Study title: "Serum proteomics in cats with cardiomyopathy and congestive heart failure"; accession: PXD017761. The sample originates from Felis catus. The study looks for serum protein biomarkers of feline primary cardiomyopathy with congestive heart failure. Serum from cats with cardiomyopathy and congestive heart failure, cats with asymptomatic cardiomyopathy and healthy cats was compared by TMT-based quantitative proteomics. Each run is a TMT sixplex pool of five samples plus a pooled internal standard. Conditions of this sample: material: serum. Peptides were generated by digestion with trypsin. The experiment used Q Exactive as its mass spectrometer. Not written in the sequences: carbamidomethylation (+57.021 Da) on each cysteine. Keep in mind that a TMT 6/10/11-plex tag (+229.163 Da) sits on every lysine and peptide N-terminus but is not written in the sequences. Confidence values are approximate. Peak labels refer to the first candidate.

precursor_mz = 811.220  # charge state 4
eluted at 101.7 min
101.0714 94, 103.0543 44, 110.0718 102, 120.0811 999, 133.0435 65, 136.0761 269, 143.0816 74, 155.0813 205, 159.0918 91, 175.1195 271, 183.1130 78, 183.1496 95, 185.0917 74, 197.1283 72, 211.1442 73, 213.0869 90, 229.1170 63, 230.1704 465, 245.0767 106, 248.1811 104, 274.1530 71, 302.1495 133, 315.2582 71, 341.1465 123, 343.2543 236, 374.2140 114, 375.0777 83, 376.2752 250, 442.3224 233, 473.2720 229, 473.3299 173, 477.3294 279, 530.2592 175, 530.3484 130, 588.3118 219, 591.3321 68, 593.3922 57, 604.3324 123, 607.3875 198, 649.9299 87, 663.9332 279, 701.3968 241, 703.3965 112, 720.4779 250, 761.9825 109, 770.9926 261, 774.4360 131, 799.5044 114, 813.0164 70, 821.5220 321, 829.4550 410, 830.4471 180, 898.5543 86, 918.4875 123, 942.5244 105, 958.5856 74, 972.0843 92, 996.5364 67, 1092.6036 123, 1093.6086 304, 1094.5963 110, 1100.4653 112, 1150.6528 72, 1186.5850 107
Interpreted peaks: y(1) 175.1195 | y(3) 374.2140 | y(5) 588.3118 | y(6) 701.3968 | y(7) 829.4550 | y(8) 942.5244 | y(10) 1186.5850 | b(1) 343.2543 | b(2) 442.3224 | b(5)(2+) 477.3294 | b(7)(2+) 607.3875 | b(8)(2+) 663.9332 | b(9)(2+) 720.4779 | b(10)(2+) 770.9926 | b(11)(2+) 821.5220 | b(13)(2+) 898.5543 | b(14)(2+) 972.0843 | b(17)(2+) 1150.6528 | b(10)-18(2+) 761.9825 | b(11)-17(2+) 813.0164 | a(1) 315.2582 | int(PG) 155.0813 | int(VP) 197.1283 | int(LD) 229.1170 | int(DE) 245.0767 | int(PGF) 302.1495 | int(PGFLD) 530.2592 | Q immonium 101.0714 | F immonium 120.0811 | Y immonium 136.0761 | cleaved tag 230.1704
Possible sequences:
  IVPGKPYILTTPGFLDEIQLDVQAR 0.99
Monoisotopic mass: 3240.8528 Da
Intensity explained: 64%
Bonds covered: 17 of 24
Residues the ladder does not order: P3-K5, P6-Y7, P12-G13, D16-E17, D21-V22, Q23-A24